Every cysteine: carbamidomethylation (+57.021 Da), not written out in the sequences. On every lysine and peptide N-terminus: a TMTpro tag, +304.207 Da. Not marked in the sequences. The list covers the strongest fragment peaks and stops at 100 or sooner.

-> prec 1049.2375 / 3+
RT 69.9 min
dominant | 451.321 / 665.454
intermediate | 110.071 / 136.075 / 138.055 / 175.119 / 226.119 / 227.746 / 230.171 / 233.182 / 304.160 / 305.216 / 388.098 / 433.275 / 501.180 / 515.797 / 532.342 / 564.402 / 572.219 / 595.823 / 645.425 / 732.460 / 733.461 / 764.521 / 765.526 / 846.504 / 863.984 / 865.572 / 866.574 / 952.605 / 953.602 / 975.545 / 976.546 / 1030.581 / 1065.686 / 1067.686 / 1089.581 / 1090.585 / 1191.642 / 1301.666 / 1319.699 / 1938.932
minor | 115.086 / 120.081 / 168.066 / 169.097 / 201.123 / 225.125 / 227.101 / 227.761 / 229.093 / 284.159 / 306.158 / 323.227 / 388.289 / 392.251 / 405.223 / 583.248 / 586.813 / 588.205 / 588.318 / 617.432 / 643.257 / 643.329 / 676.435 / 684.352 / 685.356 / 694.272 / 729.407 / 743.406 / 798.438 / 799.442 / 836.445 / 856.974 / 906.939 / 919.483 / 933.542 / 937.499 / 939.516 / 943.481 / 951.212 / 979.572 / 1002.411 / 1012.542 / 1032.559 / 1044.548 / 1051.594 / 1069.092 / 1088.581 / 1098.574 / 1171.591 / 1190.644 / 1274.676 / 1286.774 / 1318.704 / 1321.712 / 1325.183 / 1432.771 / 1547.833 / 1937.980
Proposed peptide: QVLSNENTQLNSNNGYLSTVTIK
Reliability: 99%
Other possibilities: nothing close
Molecular formula: C123[13C]14H227N33[15N]4O46
Theoretical neutral mass: 3144.6912 Da
Mass error: -0.2 ppm
Matched intensity: 41%
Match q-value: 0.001
Source protein: Complement C3 (C3, Q2UVX4)
Species: Bos taurus
Observed mass: 3144.691 Da
Labelled peaks: immonium Y at 136.08, cleaved tag at 305.22, b1 at 433.28, y1 at 451.32, b2 at 532.34, y2 at 564.40, a3 at 617.43, b3 at 645.43, y3 at 665.45, b4 at 732.46, y4 at 764.52, b5 at 846.50, y5 at 865.57, y5 isotope at 866.57, y6 at 952.61, b6 at 975.55, y7 at 1065.69, b7 at 1089.58, b7 isotope at 1090.59, b8 at 1190.64, b9-NH3 at 1301.67, b9 at 1318.70

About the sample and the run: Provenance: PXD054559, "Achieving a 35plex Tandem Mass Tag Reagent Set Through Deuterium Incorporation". Derived from Homo sapiens. Conditions of this sample: material: cells. The protease here was trypsin. Fragmentation was done with HCD.